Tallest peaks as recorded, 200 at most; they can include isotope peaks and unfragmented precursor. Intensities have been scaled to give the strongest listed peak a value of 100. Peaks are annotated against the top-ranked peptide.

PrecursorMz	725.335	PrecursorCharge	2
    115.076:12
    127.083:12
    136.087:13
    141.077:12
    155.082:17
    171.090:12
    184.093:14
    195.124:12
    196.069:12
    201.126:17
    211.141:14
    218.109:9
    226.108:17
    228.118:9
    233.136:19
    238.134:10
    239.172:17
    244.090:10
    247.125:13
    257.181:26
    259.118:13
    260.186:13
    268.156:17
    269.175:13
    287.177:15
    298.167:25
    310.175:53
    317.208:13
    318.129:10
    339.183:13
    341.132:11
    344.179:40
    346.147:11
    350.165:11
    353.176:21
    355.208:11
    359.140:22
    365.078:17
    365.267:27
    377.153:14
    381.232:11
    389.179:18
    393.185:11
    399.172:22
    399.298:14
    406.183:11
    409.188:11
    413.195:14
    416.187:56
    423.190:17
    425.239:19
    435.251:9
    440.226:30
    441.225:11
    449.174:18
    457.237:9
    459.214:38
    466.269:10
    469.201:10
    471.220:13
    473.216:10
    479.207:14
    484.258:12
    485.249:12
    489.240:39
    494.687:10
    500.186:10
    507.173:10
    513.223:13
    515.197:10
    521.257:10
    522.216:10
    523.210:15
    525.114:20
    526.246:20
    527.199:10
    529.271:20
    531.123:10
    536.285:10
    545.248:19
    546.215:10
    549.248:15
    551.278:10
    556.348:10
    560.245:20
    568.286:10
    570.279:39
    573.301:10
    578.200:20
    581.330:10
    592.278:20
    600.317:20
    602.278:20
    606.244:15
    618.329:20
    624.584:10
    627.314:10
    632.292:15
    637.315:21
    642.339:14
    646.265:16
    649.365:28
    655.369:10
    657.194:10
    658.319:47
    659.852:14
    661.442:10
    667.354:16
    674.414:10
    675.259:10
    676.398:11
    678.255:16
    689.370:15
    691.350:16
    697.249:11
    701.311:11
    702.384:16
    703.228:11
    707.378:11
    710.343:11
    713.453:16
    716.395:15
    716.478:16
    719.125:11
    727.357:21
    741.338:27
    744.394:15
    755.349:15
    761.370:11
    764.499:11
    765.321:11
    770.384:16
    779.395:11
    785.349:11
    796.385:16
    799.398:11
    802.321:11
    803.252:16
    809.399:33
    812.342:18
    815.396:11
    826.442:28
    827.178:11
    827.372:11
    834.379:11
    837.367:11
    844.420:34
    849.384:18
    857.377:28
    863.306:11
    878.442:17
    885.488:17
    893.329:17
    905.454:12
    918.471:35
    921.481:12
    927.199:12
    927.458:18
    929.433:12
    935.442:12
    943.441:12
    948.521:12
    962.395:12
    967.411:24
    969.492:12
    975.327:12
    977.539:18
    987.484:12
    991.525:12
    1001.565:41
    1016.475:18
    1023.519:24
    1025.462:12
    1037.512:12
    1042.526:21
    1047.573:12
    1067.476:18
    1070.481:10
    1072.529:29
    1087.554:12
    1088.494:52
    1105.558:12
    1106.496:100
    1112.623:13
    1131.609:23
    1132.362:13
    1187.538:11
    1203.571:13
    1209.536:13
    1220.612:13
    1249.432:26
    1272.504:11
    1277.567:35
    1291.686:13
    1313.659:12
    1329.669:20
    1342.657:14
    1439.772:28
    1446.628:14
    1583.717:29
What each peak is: a2 127.083 | b2 155.082 | y2 247.125 | y3 344.179 | b4-17 399.172 | b4 416.187 | int SVM[+15.9949]D 449.174 | y4 459.214 | b5 529.271 | y5 606.244 | b6 658.319 | b7-18 727.357 | b8-18 826.442 | b8-17 827.372 | b8 844.420 | y8-64 857.377 | b9-64 927.458 | y9-18 1016.475 | b10-18 1088.494 | b10 1106.496 | b11 1203.571 | y11-18 1277.567
Candidate: GPFNIESVM[+15.9949]DPID
P(correct): 99%
Mods: oxidation on M9; Formula: C63H96N14O23S; Intensity explained: 20%; Backbone bonds with an ion: 8 of 12; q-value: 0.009; Observed mass: 1448.655 Da

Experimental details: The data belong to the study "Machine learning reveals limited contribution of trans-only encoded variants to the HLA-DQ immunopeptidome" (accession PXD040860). The analysed material came from Homo sapiens. Conditions of this sample: run type: fraction series; strain: IHW09063; material: HLA-homozygous B lymphoblastoid cells; medium: RPMI with 15% fetal bovine serum and sodium pyruvate; extract: HLA-DQ-bound peptides (SPVL3 antibody affinity eluate); fraction: RP-HPLC fraction 23. Prep note: protease digestion skipped. Instrument used: TripleTOF 5600.